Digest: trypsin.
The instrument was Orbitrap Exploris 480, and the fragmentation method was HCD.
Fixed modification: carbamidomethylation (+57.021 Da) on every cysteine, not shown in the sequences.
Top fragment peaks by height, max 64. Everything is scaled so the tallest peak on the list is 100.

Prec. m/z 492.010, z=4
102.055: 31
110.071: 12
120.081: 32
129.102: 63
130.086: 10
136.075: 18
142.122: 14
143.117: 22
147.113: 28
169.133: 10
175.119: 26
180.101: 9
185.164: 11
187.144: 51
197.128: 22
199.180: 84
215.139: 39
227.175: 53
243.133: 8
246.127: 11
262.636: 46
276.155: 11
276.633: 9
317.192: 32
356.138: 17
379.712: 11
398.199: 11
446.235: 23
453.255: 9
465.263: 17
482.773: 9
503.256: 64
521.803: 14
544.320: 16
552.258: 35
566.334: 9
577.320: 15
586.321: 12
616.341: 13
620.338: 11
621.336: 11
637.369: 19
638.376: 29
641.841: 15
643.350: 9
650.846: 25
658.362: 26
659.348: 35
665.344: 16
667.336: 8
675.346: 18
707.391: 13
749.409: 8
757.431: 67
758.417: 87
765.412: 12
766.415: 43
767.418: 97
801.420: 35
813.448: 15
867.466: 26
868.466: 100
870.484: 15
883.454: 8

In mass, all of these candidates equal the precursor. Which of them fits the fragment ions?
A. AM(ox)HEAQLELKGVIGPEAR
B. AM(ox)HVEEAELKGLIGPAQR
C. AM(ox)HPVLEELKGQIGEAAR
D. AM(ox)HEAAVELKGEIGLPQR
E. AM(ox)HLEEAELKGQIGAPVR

Answer: C

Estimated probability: 99%
Explained peaks:
102.055: Imm-E
110.071: Imm-H
175.119: y1
276.633: b5++
317.192: y3
356.138: b3
446.235: y4
465.263: y9++
503.256: y5
521.803: y10++
552.258: b5
577.320: y11-H2O++
586.321: y11++
616.341: y6
641.841: y12-H2O++
650.846: y12++
665.344: b6
675.346: b12++
707.391: y13++
801.420: y8